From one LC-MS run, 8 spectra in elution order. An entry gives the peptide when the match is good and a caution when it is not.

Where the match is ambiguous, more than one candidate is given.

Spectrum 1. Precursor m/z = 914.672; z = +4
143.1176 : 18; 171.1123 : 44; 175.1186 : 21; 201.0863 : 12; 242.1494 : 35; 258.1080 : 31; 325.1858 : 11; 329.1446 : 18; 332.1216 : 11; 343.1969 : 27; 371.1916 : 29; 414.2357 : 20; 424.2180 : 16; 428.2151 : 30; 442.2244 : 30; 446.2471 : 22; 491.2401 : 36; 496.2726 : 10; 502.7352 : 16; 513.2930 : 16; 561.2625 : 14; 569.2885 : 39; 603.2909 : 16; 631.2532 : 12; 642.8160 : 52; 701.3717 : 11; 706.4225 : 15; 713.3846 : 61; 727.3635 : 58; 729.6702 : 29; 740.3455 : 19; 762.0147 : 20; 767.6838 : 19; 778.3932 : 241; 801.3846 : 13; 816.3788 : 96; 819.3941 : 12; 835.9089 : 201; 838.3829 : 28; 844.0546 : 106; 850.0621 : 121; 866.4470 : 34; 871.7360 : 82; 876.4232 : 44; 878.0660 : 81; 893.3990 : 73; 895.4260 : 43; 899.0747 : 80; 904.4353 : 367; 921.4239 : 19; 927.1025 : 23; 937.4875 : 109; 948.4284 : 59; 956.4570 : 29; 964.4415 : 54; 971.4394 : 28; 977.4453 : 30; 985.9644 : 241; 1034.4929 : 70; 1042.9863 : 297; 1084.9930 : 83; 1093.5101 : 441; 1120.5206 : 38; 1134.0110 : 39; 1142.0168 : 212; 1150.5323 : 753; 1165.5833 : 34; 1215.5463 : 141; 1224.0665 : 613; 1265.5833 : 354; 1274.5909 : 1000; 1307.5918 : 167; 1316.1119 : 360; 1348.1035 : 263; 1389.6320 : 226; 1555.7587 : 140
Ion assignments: y1 at 175.1186, y3 at 446.2471, y8^2 at 491.2401, y10^2 at 569.2885, y11^2 at 642.8160, y14^2 at 778.3932, y15^2 at 835.9089, y16^2 at 904.4353, y16^3 at 603.2909, y17^2 at 985.9644, y18^2 at 1042.9863, y19^2 at 1093.5101, y20^2 at 1150.5323, y21^2 at 1224.0665, y21^3 at 816.3788, y22^2 at 1274.5909, y22^3 at 850.0621, y23^2 at 1348.1035, y23^3 at 899.0747, b2 at 171.1123, b3 at 242.1494, b4 at 371.1916, b5 at 428.2151, b8 at 727.3635, y7-NH3 at 801.3846, y8-NH3 at 964.4415, y10-NH3 at 1120.5206, y16-H2O^2 at 895.4260, y17-NH3^2 at 977.4453, y19-NH3^2 at 1084.9930, y20-NH3^2 at 1142.0168, y21-NH3^2 at 1215.5463, y22-H2O^2 at 1265.5833, y23-CH4SO^2 at 1316.1119, a2 at 143.1176, a4 at 343.1969, int(AE) at 201.0863, int(AEG) at 258.1080, int(AAEG) at 329.1446
Best match: VAAEGLADSFM(+15.99)TFNTNYHDTGLFGVYGVTDRDR
P(correct): 0.99
Share of listed intensity explained: 79%

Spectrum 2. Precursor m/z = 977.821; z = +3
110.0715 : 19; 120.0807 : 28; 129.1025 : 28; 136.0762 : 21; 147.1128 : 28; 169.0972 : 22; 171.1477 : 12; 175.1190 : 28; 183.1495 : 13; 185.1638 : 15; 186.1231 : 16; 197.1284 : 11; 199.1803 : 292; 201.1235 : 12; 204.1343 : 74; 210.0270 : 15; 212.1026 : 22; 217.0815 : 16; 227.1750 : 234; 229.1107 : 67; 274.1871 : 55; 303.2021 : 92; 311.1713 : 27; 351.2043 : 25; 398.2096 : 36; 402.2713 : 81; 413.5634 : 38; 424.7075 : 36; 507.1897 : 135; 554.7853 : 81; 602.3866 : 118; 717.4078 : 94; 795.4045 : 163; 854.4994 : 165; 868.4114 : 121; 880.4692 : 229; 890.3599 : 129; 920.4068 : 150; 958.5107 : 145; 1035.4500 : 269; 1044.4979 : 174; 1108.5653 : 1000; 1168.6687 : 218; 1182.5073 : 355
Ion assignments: y1 at 147.1128, y2 at 204.1343, y3 at 303.2021, y4 at 402.2713, y6 at 602.3866, y7 at 717.4078, y8 at 880.4692, y10 at 1108.5653, y10^2 at 554.7853, b2 at 227.1750, y1-H2O at 129.1025, y2-H2O at 186.1231, a2 at 199.1803, int(SL) at 201.1235, int(NP) at 212.1026, int(DT) at 217.0815, int(PMYD) at 507.1897, immonium H at 110.0715, immonium F at 120.0807, immonium Y at 136.0762
Best match: IIIDTNNNPEHFLTSNPMYDSLVVGK
P(correct): 0.90
Share of listed intensity explained: 53%

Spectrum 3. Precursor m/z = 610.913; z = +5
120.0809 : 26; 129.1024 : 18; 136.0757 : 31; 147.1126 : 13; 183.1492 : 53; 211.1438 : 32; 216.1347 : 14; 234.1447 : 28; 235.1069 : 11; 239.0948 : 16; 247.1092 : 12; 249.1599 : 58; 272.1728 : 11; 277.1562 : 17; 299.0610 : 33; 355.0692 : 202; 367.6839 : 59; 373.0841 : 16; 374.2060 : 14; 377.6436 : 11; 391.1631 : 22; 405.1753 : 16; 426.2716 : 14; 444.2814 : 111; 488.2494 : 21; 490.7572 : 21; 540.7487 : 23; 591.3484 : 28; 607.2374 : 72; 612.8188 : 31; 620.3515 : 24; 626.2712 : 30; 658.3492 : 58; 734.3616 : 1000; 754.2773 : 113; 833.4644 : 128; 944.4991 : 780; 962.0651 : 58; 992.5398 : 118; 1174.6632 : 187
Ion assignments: y1 at 147.1126, y2 at 234.1447, y4 at 444.2814, y5 at 591.3484, y7 at 833.4644, y10 at 1174.6632, b3 at 391.1631, b5 at 607.2374, b6 at 754.2773, b6^2 at 377.6436, y1-H2O at 129.1024, y4-H2O at 426.2716, a2 at 216.1347, int(DFAA) at 405.1753, immonium F at 120.0809
Best match: KDM(+15.99)TDM(+15.99)LDFAALHNIKPMIELFPLSK
P(correct): 0.90
Share of listed intensity explained: 23%

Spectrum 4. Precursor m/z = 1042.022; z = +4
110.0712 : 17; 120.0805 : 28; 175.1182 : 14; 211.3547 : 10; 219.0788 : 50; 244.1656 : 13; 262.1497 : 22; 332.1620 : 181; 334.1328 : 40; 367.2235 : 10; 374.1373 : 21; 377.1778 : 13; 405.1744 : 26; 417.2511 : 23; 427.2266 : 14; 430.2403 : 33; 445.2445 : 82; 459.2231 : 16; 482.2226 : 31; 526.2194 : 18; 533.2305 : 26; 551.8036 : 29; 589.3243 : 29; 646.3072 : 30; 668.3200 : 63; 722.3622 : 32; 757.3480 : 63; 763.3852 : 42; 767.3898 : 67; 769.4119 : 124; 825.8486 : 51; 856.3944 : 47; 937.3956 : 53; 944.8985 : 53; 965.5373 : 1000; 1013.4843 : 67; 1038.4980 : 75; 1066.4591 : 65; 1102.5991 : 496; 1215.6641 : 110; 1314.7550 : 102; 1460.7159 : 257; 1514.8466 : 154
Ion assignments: y1 at 175.1182, y4 at 430.2403, y7 at 769.4119, y9 at 965.5373, y10 at 1102.5991, y10^2 at 551.8036, y11 at 1215.6641, y12 at 1314.7550, y14 at 1514.8466, b3 at 334.1328, b4 at 405.1744, b5 at 533.2305, b6 at 646.3072, a4 at 377.1778, immonium H at 110.0712, immonium F at 120.0805
Best match: ADFAQLVM(+15.99)DYNRHESEVDSALSGVTVVLHPVPLESAPR
P(correct): 0.90
Share of listed intensity explained: 61%

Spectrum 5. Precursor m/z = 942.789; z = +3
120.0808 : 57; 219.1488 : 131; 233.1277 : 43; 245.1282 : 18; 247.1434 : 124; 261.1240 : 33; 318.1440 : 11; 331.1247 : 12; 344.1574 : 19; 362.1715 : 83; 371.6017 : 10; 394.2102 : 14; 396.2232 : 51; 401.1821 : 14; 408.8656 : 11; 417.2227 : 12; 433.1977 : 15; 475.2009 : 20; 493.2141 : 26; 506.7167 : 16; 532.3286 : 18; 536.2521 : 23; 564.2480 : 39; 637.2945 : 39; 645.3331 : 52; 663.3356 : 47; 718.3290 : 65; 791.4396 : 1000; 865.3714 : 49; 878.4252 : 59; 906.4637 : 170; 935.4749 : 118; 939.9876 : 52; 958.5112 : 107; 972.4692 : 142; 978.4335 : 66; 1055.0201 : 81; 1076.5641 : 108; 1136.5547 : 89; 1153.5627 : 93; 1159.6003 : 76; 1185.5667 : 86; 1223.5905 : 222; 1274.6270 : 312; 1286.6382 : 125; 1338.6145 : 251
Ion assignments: y6 at 791.4396, y6^2 at 396.2232, y7 at 906.4637, y9 at 1076.5641, y10 at 1223.5905, y11 at 1338.6145, b2 at 247.1434, b3 at 394.2102, y10-CH4SO at 1159.6003, y11-CH4SO at 1274.6270, a2 at 219.1488, int(PY-CO) at 233.1277, int(FP) at 245.1282, int(PY) at 261.1240, int(M(+15.99)GI) at 318.1440, int(PYT-H2O) at 344.1574, int(PYT) at 362.1715, int(PYR) at 417.2227, int(PYTMA) at 564.2480, int(PYRID) at 645.3331, immonium F at 120.0808
Best match: VFFPYTMAATM(+15.99)LVDM(+15.99)GIDPYRIDK
P(correct): 0.45
Alternative assignments: VFFPYTM(+15.99)AATMLVDM(+15.99)GIDPYRIDK (0.40)
These differ only in where the modification sits.

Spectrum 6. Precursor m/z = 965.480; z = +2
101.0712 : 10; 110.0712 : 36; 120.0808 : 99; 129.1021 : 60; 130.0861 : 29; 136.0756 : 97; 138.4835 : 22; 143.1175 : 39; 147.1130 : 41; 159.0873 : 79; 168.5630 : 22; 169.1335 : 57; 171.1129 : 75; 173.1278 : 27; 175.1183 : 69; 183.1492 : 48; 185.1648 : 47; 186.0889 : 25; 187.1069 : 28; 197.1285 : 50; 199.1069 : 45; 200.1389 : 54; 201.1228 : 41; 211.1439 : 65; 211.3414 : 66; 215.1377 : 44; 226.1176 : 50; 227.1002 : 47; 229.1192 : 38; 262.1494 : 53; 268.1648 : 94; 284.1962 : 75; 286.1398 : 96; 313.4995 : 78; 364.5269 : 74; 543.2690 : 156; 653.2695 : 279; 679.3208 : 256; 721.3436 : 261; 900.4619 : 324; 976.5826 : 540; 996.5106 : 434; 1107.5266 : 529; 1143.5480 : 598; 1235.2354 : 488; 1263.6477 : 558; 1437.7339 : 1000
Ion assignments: none
Best match: unknown

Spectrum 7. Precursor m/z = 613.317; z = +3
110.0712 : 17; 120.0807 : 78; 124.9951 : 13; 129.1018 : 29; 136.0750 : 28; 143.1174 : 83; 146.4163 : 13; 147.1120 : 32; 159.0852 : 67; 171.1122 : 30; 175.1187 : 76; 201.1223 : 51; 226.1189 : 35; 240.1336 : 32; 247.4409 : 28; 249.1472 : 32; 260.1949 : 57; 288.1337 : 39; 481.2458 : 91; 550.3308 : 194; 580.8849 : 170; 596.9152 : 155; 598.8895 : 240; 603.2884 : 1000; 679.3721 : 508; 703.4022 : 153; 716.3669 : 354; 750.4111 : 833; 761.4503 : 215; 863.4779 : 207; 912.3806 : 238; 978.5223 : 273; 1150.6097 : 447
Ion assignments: y1 at 175.1187, y4 at 550.3308, y5 at 679.3721, y6 at 750.4111, y8 at 978.5223, y10 at 1150.6097, b2 at 171.1122, y8-NH3^2 at 481.2458, b3-H2O at 240.1336, a2 at 143.1174, int(LS) at 201.1223, immonium Y at 136.0750
Best match: GLSADMLATDLAEYLVR
P(correct): 0.90
Share of listed intensity explained: 45%

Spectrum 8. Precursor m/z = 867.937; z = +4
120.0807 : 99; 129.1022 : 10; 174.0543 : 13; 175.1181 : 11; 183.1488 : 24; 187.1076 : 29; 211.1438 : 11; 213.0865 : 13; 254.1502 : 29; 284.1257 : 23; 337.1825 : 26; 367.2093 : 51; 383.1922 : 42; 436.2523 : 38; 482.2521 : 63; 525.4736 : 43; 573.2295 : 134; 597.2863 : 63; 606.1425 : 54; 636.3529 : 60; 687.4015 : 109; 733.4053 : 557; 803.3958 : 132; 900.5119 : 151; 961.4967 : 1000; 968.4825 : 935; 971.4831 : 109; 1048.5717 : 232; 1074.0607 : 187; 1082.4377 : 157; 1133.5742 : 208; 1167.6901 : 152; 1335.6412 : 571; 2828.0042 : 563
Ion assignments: y1 at 175.1181, y5 at 636.3529, y6 at 733.4053, y6^2 at 367.2093, y8 at 961.4967, y10 at 1133.5742, y12 at 1335.6412, y18^2 at 968.4825, b6 at 597.2863, a2 at 187.1076, int(PI-CO) at 183.1488, int(PI) at 211.1438, int(PD) at 213.0865, int(PGV) at 254.1502, int(VPDA) at 383.1922, immonium F at 120.0807
Best match: DVPDAVVDAFFFPIPGVSLFSDTAPMPPVHQR
P(correct): 0.90
Share of listed intensity explained: 63%

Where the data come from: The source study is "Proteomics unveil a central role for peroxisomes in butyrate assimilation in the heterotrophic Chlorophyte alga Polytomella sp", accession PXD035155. Taxonomy: Polytomella sp. SAG 198.80. Recorded for this sample: strain: SAG 198.80; material: cells; medium: HBP medium with butyrate (1 gC/L); time: exponential growth phase. The proteins were cleaved with trypsin. The peptides were measured on Q Exactive HF.